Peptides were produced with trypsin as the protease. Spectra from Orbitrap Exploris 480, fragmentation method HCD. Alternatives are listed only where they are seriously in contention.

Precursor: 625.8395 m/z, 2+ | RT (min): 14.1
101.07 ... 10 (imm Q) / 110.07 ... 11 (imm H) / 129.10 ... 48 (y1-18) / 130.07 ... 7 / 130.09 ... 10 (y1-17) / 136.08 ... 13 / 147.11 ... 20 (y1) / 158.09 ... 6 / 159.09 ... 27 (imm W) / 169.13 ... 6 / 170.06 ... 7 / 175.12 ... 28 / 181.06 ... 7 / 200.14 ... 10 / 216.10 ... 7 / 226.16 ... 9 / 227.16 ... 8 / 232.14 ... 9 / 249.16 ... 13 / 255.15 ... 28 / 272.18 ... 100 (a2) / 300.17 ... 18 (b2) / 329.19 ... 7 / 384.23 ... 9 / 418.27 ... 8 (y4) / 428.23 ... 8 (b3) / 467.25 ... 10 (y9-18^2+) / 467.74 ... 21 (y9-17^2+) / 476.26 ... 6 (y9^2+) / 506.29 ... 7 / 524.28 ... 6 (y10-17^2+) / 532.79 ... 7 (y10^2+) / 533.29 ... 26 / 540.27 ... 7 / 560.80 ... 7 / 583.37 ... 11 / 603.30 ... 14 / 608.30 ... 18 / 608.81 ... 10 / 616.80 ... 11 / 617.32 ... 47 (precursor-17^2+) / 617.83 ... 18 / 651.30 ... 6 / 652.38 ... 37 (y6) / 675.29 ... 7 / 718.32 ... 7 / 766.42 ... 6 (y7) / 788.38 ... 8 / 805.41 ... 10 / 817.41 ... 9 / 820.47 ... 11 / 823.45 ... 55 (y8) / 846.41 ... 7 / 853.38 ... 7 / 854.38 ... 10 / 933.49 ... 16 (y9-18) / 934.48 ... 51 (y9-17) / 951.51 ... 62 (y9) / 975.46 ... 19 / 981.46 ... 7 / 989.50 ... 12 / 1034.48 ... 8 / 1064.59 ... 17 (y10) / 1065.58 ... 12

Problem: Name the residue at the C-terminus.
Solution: The residue is lysine (K).

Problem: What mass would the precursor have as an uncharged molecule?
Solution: It comes to 1249.664 Da, via (m/z − 1.00728) × 2.

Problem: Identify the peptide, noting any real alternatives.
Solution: WIQGNPHSALK (prob. 99%)

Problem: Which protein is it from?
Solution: Thiosulfate reductase, putative (DVU_0173, Q72FP0, Nitratidesulfovibrio vulgaris), residues 66 to 76.

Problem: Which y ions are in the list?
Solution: y1, y4, y6, y7, y8, y9 and y10.

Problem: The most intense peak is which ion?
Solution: m/z 272.18 is labelled a2, which refers to the first 2 residues (WI), charge 1+, minus CO.